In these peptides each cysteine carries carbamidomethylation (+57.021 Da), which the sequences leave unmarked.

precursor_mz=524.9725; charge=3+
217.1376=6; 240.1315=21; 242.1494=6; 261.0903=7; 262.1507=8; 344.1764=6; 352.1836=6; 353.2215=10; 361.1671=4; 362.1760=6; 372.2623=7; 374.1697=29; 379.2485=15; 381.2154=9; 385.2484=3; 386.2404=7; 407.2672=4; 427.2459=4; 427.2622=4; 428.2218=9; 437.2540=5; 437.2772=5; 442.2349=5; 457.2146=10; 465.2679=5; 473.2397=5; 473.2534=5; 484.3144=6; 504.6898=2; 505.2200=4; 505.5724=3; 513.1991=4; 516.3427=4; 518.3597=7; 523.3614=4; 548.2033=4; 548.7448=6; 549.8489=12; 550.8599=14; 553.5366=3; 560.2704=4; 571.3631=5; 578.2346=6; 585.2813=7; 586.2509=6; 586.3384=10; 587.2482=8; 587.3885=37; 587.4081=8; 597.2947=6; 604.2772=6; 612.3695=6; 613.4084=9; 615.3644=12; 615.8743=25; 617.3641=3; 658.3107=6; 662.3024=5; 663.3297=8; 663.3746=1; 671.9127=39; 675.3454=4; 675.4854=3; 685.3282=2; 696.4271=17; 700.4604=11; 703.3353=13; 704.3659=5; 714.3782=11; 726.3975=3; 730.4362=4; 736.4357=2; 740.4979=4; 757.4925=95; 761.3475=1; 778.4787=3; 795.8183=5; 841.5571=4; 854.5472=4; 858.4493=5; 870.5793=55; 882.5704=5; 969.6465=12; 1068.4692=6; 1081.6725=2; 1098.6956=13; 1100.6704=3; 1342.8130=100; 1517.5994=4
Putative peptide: TELMEVIGLALQKK (prob. 99%)
Modified residues: none; Calculated mass: 1571.8957 Da; Share of listed intensity explained: 52%; Bond coverage: 10 of 13; Protein: alcohol dehydrogenase (SAMN05444388_11243, A0A1M5TUD4); Residues: 295-308; Protein's organism: Flavobacterium johnsoniae; Measured neutral mass: 1571.896 Da; Order taken from the database: L11-K14
Marked peaks: {"internal LQ": 242.1494, "internal ME": 261.0903, "b(3)": 344.1764, "y(7)++": 379.2485, "y(3)-NH3": 386.2404, "b(4)-H2O": 457.2146, "internal LMEV": 473.2397, "y(4)": 516.3427, "y(10)++": 549.8489, "b(5)-H2O": 586.2509, "y(5)": 587.3885, "y(11)++": 615.3644, "y(12)++": 671.9127, "b(6)-H2O": 685.3282, "y(6)": 700.4604, "b(6)": 703.3353, "y(13)++": 736.4357, "y(7)": 757.4925, "y(8)": 870.5793, "y(9)": 969.6465, "y(10)-NH3": 1081.6725, "y(10)": 1098.6956, "y(12)": 1342.8130}

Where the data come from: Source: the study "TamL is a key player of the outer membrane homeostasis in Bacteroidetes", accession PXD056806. The origin of the sample is Flavobacterium johnsoniae. Recorded for this sample: medium: CYE medium. Protease: trypsin. Note that the instrument was timsTOF Pro.